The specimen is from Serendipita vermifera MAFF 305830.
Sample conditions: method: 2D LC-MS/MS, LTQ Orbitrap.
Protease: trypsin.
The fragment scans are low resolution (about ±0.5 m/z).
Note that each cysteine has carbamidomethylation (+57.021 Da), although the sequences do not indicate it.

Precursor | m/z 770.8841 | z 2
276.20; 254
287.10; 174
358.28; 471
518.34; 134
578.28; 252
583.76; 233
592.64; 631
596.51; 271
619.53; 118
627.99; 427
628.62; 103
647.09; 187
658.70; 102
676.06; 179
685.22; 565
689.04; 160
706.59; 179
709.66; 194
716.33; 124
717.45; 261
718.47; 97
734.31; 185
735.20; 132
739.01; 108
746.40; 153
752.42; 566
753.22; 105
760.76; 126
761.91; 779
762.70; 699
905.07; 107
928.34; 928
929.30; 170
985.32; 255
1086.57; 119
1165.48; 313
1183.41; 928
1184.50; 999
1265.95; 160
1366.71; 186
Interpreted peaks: 276.20: y2, 518.34: y4, 647.09: y5, 734.31: y6, 928.34: y8, 985.32: y9, 1086.57: y10, 1183.41: y11, 592.64: y11^2, 627.99: y12^2, 685.22: y13^2, 287.10: b3, 358.28: b4, 1366.71: b14, 716.33: y6-H2O, 761.91: precursor-H2O^2, 929.30: y8 13C
Possible sequences:
- TANAPTGPPSELETR [99%]
Chemical formula: C64H105N19O25; Calculated mass: 1539.7529 Da; Mass error: +0.5 ppm; Cleavages seen: 11 of 14; Source protein: 40S ribosomal protein S7 (M408DRAFT_73006, A0A0C3B483); Protein positions: 10-24; Protein's organism: Serendipita vermifera; Observed mass: 1539.754 Da; Residues the ladder does not order: T1-A2, L12-E13